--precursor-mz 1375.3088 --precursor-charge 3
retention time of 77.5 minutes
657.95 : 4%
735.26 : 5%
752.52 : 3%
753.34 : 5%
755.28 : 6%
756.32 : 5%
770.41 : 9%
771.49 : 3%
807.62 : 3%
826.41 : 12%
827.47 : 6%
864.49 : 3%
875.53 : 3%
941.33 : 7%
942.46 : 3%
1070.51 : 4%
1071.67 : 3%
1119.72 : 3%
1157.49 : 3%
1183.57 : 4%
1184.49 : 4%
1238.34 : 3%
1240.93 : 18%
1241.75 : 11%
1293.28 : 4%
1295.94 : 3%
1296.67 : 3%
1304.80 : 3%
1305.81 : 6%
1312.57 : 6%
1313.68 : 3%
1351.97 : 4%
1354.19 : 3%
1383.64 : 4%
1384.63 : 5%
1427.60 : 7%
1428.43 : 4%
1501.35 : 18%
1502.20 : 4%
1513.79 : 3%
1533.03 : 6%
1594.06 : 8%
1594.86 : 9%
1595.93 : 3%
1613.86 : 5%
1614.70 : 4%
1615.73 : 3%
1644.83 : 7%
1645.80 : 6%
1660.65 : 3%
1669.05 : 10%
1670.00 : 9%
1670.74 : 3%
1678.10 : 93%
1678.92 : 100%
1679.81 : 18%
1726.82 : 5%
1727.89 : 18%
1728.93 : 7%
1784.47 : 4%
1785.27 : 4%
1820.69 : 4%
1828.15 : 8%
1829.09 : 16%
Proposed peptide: LGGELSNVPASVFDEEPNADLGSVLTEAELEDAPHDDSGK (prob. 90%)
Error: +0.4 ppm | Bonds covered: 12 of 39 | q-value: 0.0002 | Order not fixed by the main ion series: L1-L5, N7-V8, P9-E16, P17-V24, L25-E27, P34-K40
Matched peaks:
m/z 1678.10: y32++
m/z 1240.93: y24++
m/z 826.41: y8
m/z 1669.05: y32-H2O++
m/z 770.41: b8
m/z 1828.15: y35++
m/z 941.33: y9
m/z 1644.83: b16
m/z 755.28: y7
m/z 1312.57: y12
m/z 1645.80: b16 isotope
m/z 827.47: y8 isotope
m/z 753.34: b8-NH3
m/z 1726.82: y16
m/z 1183.57: y11
m/z 1784.47: y34++
m/z 1070.51: y10
m/z 1184.49: y11 isotope
m/z 1383.64: y13
m/z 1313.68: y12 isotope
m/z 1071.67: y10 isotope
m/z 942.46: y9 isotope
m/z 771.49: b8 isotope

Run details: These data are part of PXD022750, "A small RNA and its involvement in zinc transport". Source organism: Haloferax volcanii. The proteins had been digested by trypsin. Mass spectrometer LTQ Orbitrap Velos, fragmentation CID. MS2 resolution: low (0.5 m/z tolerance).